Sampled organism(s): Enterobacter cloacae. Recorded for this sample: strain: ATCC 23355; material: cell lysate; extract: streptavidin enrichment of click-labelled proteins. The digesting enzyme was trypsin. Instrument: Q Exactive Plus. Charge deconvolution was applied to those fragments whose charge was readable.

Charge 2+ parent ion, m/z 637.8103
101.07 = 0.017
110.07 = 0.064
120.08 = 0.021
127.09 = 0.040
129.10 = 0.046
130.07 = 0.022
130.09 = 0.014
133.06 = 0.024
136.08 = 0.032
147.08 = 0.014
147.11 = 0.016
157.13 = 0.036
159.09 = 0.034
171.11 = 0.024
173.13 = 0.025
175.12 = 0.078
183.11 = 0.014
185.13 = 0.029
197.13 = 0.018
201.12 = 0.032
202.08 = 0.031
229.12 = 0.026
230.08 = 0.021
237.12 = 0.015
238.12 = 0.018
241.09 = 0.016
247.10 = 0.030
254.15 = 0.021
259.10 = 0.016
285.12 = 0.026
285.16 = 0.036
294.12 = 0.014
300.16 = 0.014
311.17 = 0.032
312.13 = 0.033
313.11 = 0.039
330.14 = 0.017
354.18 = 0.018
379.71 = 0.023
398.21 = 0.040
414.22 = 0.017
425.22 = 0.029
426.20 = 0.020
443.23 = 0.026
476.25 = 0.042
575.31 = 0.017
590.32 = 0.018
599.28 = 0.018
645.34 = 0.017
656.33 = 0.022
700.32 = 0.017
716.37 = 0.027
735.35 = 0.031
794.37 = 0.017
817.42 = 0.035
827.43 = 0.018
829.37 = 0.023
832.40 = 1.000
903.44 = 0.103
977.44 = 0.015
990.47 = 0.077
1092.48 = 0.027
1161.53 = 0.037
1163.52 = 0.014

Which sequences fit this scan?
LGNSAPC[+57.0215]VTAER (99%)

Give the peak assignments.
175.12: y1 +R, 476.25: y4 +TAE, 575.31: y5 +V, 735.35: y6 +C[+57.0215], 832.40: y7 +P, 903.44: y8 +A, 990.47: y9 +S, 1161.53: y11 +GN, 171.11: b2 +LG, 285.16: b3 +N, 443.23: b5 +SA, 354.18: b4-H2O, 425.22: b5-H2O, 426.20: b5-NH3, 173.13: VT-CO internal, 183.11: VT-H2O internal, 201.12: VT internal, 202.08: NS internal, 241.09: GNS-H2O internal, 259.10: GNS internal, 330.14: GNSA internal

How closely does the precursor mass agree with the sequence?
m/z (calc) = 637.8115; error = -1.9 ppm.

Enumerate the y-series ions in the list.
y1, y4, y5, y6, y7, y8, y9 and y11.

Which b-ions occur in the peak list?
b2, b3 and b5.

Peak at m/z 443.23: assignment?
Peak m/z 443.23 -> b5: the first 5 residues (LGNSA), charge 1+.